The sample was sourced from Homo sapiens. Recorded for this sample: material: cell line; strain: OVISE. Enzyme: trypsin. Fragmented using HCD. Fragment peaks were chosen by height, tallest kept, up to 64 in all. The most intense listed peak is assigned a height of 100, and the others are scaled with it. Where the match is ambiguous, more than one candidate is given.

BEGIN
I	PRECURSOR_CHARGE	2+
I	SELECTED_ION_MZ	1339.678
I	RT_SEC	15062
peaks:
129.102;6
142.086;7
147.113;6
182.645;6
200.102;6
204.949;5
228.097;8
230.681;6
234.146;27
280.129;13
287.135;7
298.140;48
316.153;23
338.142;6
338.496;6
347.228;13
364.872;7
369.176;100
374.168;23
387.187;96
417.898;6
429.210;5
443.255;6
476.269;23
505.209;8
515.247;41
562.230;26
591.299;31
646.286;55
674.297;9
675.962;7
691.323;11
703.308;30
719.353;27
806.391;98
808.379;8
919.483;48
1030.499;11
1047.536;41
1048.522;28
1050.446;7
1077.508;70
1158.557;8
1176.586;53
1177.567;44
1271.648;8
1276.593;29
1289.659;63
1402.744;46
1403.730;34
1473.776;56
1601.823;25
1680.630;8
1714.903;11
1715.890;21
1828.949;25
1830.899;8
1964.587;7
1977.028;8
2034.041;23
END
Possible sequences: {"[+42.0106]-VSSAQMGFNLQALLEQLSQDELSK": 0.99}
Molecular formula: C115H188N30O41S; Monoisotopic mass: 2677.3269 Da; Explained intensity: 78%; Protein match: NACHT, LRR and PYD domains-containing protein 2 (NLRP2, Q9NX02); Position in protein: 2-25; Species: Homo sapiens; Order taken from the database: none
Fragment assignments:
147.113 y1
234.146 y2
347.228 y3
476.269 y4
591.299 y5
719.353 y6
806.391 y7
919.483 y8
1047.536 y9
1176.586 y10
1289.659 y11
1402.744 y12
1473.776 y13
1601.823 y14
1714.903 y15
1828.949 y16
142.086 b1
316.153 b3
387.187 b4
515.247 b5
646.286 b6
703.308 b7
1077.508 b10
1276.593 b12
129.102 y1-H2O
1030.499 y9-NH3
1158.557 y10-H2O
1271.648 y11-H2O
298.140 b3-H2O
369.176 b4-H2O
200.102 int. AQ
287.135 int. SAQ
374.168 int. SSAQ